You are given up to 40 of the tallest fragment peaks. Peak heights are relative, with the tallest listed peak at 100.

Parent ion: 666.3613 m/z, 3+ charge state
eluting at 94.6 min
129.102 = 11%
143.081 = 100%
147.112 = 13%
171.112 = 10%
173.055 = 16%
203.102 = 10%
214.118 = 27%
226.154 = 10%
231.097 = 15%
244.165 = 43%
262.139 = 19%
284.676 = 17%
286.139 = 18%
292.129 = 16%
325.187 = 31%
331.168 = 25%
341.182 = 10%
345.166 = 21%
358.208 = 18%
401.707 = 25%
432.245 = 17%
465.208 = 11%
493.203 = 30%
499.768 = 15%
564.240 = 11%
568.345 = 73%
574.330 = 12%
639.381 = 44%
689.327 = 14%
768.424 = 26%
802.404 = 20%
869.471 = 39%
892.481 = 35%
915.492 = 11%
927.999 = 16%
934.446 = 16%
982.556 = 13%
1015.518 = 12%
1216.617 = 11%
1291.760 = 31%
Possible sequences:
#1 [Carbamyl]-VAPEEHPVLLTEAPLNPK [90%]
Calculated monoisotopic mass: 1996.0629 Da | Mass error: -0.4 ppm | Cleavages seen: 11 of 17
Peaks accounted for: 129.102 [y1-H2O], 143.081 [b1], 147.112 [y1], 203.102 [internal TE-CO], 214.118 [b2], 226.154 [y2-H2O], 231.097 [internal TE], 244.165 [y2], 284.676 [y5²⁺], 325.187 [internal PLN], 341.182 [y3-NH3], 358.208 [y3], 493.203 [internal PEEH], 568.345 [y5], 639.381 [y6], 689.327 [internal PEEHPV], 768.424 [y7], 869.471 [y8], 892.481 [y16²⁺], 927.999 [y17²⁺], 982.556 [y9], 1015.518 [b9], 1291.760 [y12]

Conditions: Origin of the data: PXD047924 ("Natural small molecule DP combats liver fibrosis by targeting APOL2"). In terms of species, the sample is from Homo sapiens. Conditions of this sample: strain: LX-2; material: hepatic stellate cells (live-cell labeling); comparison: 20 µM DP-PT probe versus 20 µM DP-PT probe plus 100 µM DP. Proteins were cut into peptides with trypsin. Instrument: Q Exactive (fragmentation by HCD).